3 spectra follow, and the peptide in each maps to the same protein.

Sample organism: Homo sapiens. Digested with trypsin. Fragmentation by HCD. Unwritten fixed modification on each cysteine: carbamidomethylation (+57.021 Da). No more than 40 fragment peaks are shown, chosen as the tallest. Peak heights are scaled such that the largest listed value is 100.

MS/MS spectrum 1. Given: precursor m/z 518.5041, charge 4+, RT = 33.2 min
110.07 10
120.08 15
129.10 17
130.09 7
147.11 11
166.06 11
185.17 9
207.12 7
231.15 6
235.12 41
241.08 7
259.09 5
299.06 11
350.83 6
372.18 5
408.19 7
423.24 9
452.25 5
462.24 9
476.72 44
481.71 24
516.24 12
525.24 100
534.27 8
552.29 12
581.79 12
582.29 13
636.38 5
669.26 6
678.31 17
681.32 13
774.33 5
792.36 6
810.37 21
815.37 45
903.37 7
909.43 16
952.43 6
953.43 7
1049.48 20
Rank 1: KFFQ[Deamidated]EEVIPHHSEWEK
Probability correct: 99%
Fragment matches:
110.07 10 imm. H
120.08 15 imm. F
129.10 17 y1-H2O
130.09 7 y1-NH3
147.11 11 y1
166.06 11 none
185.17 9 none
207.12 7 internal PH-CO
231.15 6 none
235.12 41 internal PH
241.08 7 internal Q[Deamidated]E-H2O
259.09 5 internal Q[Deamidated]E
299.06 11 none
350.83 6 none
372.18 5 internal PHH
408.19 7 y6++
423.24 9 b3
452.25 5 none
462.24 9 y3
476.72 44 y7++
481.71 24 none
516.24 12 y8-H2O++
525.24 100 y8++
534.27 8 b4-H2O
552.29 12 b4
581.79 12 y9++
582.29 13 y9++ 13C
636.38 5 none
669.26 6 none
678.31 17 y5
681.32 13 b5
774.33 5 internal PHHSEW
792.36 6 b6-H2O
810.37 21 b6
815.37 45 y6
903.37 7 none
909.43 16 b7
952.43 6 y7
953.43 7 y7 13C
1049.48 20 y8

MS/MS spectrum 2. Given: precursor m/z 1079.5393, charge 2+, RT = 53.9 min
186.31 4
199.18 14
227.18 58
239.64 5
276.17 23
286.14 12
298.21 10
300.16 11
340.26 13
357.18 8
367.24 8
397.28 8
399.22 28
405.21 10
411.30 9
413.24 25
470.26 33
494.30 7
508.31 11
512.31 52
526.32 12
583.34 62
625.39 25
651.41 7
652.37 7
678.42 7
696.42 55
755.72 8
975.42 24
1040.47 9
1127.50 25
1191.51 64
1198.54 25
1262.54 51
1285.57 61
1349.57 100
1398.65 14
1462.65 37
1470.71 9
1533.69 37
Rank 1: LLIADVAISASEFM[Oxidation]FEETR
Probability correct: 99%
Fragment matches:
186.31 4 none
199.18 14 a2
227.18 58 b2
239.64 5 none
276.17 23 y2
286.14 12 internal ADV
298.21 10 internal LIA
300.16 11 internal IAD
340.26 13 b3
357.18 8 internal ADVA
367.24 8 none
397.28 8 none
399.22 28 internal IADV
405.21 10 y3
411.30 9 b4
413.24 25 internal LIAD
470.26 33 none
494.30 7 none
508.31 11 b5-H2O
512.31 52 none
526.32 12 b5
583.34 62 none
625.39 25 b6
651.41 7 none
652.37 7 none
678.42 7 b7-H2O
696.42 55 b7
755.72 8 none
975.42 24 y7
1040.47 9 y8-CH4SO
1127.50 25 y9-CH4SO
1191.51 64 y9
1198.54 25 y10-CH4SO
1262.54 51 y10
1285.57 61 y11-CH4SO
1349.57 100 y11
1398.65 14 y12-CH4SO
1462.65 37 y12
1470.71 9 none
1533.69 37 y13

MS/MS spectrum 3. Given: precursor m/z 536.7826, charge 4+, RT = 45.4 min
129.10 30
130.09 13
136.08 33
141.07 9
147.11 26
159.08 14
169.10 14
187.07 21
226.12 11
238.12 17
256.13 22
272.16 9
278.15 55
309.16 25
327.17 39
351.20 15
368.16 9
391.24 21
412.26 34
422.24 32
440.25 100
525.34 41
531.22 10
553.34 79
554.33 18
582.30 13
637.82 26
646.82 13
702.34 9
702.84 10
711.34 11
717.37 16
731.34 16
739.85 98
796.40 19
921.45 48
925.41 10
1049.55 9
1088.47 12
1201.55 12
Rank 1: LPASALLGEENKGFYYIMK
Probability correct: 99%
Fragment matches:
129.10 30 y1-H2O
130.09 13 y1-NH3
136.08 33 imm. Y
141.07 9 internal AS-H2O
147.11 26 y1
159.08 14 internal AS
169.10 14 internal PA
187.07 21 internal GE
226.12 11 none
238.12 17 internal PAS-H2O
256.13 22 internal PAS
272.16 9 internal SAL
278.15 55 y2
309.16 25 none
327.17 39 internal PASA
351.20 15 b4-H2O
368.16 9 internal GFY
391.24 21 y3
412.26 34 a5
422.24 32 b5-H2O
440.25 100 b5
525.34 41 a6
531.22 10 internal GFYY
553.34 79 b6
554.33 18 none
582.30 13 y9++
637.82 26 y10-H2O++
646.82 13 y10++
702.34 9 y11-H2O++
702.84 10 y11-H2O++ 13C
711.34 11 y11++
717.37 16 y5
731.34 16 y12-NH3++
739.85 98 y12++
796.40 19 y13++
921.45 48 y7
925.41 10 none
1049.55 9 y8
1088.47 12 none
1201.55 12 none

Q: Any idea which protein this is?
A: Long-chain specific acyl-CoA dehydrogenase, mitochondrial (ACADL, P28330).

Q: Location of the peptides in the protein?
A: KFFQEEVIPHHSEWEK (66-81), LPASALLGEENKGFYYIMK (268-286), LLIADVAISASEFMFEETR (293-311).

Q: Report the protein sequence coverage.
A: 54 of 430 residues (13%).